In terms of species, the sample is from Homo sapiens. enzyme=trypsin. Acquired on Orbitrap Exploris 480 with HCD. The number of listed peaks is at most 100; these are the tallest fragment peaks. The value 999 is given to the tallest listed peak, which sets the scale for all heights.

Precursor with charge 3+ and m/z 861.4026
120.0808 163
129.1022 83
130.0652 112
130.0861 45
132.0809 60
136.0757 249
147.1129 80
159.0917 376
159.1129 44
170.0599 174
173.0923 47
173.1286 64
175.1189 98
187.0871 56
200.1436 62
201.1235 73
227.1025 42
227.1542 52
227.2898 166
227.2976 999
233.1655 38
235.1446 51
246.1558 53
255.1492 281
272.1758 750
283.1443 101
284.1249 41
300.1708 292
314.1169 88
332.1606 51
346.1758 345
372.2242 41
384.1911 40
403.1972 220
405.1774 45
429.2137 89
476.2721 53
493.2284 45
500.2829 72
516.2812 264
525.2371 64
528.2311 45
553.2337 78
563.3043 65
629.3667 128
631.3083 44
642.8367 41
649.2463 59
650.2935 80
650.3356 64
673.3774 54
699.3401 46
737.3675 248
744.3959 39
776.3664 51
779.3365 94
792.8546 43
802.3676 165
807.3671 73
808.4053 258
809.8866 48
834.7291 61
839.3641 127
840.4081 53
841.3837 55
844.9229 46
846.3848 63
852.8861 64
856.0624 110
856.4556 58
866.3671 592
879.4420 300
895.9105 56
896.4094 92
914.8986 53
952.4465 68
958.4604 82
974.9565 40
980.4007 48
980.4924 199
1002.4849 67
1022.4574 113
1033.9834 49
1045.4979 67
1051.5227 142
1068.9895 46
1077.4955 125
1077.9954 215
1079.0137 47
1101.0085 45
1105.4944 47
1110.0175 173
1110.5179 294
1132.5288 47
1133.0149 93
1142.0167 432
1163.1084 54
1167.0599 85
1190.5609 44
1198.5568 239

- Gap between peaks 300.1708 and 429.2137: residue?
  The gap equals 129.0429 and corresponds to glutamate (E), which has a residue mass of 129.0426.

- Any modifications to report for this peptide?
  Yes, this peptide carries oxidation on M12 and oxidation on M18.

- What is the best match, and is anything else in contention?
    WLESYLLHLEEM[Oxidation]GVSEEM[Oxidation]QAR (secure)

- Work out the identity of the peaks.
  {"y1": 175.1189, "y2": 246.1558, "y5": 650.2935, "y6": 779.3365, "y7": 866.3671, "y9": 1022.4574, "y14++": 839.3641, "y15++": 895.9105, "y16++": 952.4465, "y17++": 1033.9834, "y18++": 1077.4955, "y19++": 1142.0167, "y20++": 1198.5568, "b2": 300.1708, "b3": 429.2137, "b10++": 642.8367, "y7-CH4SO": 802.3676, "y9-CH4SO": 958.4604, "y10-CH4SO": 1105.4944, "y14-CH4SO++": 807.3671, "y18-CH4SO++": 1045.4979, "y18-NH3++": 1068.9895, "y19-CH4SO++": 1110.0175, "y19-H2O++": 1133.0149, "a2": 272.1758, "internal LESY": 493.2284, "immonium Y": 136.0757, "immonium W": 159.0917, "y15++ isotope": 896.4094, "y18++ isotope": 1077.9954, "y19-CH4SO++ isotope": 1110.5179}

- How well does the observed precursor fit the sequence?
  Calculated m/z: 861.4016; error: +1.2 ppm.

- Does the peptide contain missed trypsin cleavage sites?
  There are none.

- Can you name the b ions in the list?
  b2, b3 and b10.

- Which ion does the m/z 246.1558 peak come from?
  m/z 246.1558 corresponds to y2, i.e. the last 2 residues (AR), charge 1+.